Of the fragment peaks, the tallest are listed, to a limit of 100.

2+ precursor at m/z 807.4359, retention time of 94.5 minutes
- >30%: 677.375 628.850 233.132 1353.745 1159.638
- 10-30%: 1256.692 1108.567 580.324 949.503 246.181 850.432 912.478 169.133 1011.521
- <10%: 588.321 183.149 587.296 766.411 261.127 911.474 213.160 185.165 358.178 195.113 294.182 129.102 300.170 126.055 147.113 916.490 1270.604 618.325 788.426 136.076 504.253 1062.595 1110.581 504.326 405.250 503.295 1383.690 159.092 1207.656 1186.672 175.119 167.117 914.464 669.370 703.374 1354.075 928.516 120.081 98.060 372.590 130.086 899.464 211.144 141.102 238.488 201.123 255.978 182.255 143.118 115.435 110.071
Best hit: M[Oxidation]LPPPIVFDLNDVK
Estimated confidence: 99%
Modifications: oxidation on M1
Molecular formula: C75H120N16O21S
Calculated mass: 1612.8535 Da
Error: +2.3 ppm
Matched intensity: 70%
Bonds covered: 9 of 13
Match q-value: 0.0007
Protein's organism: Pisum sativum
Peak labels:
| m/z | ion |
|---|---|
| 147.113 | y1 |
| 246.181 | y2 |
| 703.374 | y6 |
| 850.432 | y7 |
| 949.503 | y8 |
| 1062.595 | y9 |
| 1159.638 | y10 |
| 580.324 | y10(2+) |
| 1256.692 | y11 |
| 628.850 | y11(2+) |
| 1353.745 | y12 |
| 677.375 | y12(2+) |
| 261.127 | b2 |
| 358.178 | b3 |
| 129.102 | y1-H2O |
| 130.086 | y1-NH3 |
| 294.182 | b3-CH4SO |
| 233.132 | a2 |
| 167.117 | PP-CO internal |
| 183.149 | LP-CO internal |
| 185.165 | IV-CO internal |
| 195.113 | PP internal |
| 211.144 | LP internal |
| 213.160 | IV internal |
| 405.250 | LPPP internal |
| 120.081 | Imm-F |

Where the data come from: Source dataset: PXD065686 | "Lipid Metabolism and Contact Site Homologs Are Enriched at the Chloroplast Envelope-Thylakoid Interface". Species of origin: Lathyrus oleraceus. Recorded for this sample: material: chloroplast membrane fraction; extract: sucrose gradient membrane fraction, in-gel tryptic digest. Peptides were produced with trypsin as the protease. What were the spectra measured on? Orbitrap Eclipse.